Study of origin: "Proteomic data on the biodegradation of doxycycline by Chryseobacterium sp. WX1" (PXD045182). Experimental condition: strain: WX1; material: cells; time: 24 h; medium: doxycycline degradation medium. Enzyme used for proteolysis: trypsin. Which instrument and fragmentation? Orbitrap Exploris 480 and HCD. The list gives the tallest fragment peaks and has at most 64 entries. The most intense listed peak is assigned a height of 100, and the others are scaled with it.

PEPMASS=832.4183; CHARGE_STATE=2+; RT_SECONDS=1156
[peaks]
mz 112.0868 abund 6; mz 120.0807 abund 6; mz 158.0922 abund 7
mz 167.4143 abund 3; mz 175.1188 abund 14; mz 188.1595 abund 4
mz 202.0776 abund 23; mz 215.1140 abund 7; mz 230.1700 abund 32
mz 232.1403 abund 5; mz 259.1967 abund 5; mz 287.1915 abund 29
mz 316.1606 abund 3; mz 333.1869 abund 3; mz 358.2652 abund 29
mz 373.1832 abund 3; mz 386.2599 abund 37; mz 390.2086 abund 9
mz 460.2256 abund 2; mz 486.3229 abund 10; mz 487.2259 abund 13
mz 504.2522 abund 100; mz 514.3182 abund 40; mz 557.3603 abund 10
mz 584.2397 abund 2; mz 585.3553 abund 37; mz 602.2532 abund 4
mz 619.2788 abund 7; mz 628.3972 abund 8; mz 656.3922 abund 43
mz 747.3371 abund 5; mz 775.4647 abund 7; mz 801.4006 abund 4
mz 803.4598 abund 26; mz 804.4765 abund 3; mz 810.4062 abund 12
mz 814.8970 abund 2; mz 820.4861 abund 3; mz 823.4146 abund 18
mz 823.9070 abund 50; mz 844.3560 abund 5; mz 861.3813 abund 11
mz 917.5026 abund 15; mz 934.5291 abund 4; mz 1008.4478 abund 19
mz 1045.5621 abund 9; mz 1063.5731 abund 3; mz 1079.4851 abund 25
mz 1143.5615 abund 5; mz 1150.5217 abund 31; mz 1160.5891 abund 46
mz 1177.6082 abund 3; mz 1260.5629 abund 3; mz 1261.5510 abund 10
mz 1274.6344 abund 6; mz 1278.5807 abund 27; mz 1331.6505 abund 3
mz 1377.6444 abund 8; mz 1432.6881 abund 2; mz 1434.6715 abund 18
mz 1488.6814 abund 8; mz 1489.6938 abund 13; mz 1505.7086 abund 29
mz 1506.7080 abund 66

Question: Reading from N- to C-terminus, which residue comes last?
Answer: R = arginine.

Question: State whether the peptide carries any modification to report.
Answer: Reportable modification: yes; a TMT 6/10/11-plex tag on the N-terminus.

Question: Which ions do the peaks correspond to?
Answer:
y1: 175.12
y2: 232.14
y3: 333.19
y4: 390.21
y5: 504.25
y6: 619.28
y7: 747.34
y8: 861.38
y9: 1008.45
y10: 1079.49
y11: 1150.52
y12: 1278.58
y13: 1377.64
b1: 287.19
b2: 386.26
b3: 514.32
b4: 585.36
b5: 656.39
b6: 803.46
b7: 917.50
b8: 1045.56
b9: 1160.59
b10: 1274.63
b11: 1331.65
b12: 1432.69
y1-NH3: 158.09
y2-NH3: 215.11
y3-NH3: 316.16
y4-NH3: 373.18
y5-NH3: 487.23
y6-NH3: 602.25
y8-NH3: 844.36
y12-H2O: 1260.56
y12-NH3: 1261.55
b9-NH3: 1143.56
a1: 259.20
a2: 358.27
a3: 486.32
a4: 557.36
a5: 628.40
a6: 775.46
p-H2O^2: 823.41
p-NH3^2: 823.91
imm(R-NH3): 112.09
imm(F): 120.08
intact tag: 230.17

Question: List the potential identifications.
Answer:
1. [TMT6plex]-GVQAAFNQDNGTGR - confident, 99%

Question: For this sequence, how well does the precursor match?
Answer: m/z calculated: 832.4211. Resulting error: -3.4 ppm.

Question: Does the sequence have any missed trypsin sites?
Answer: None.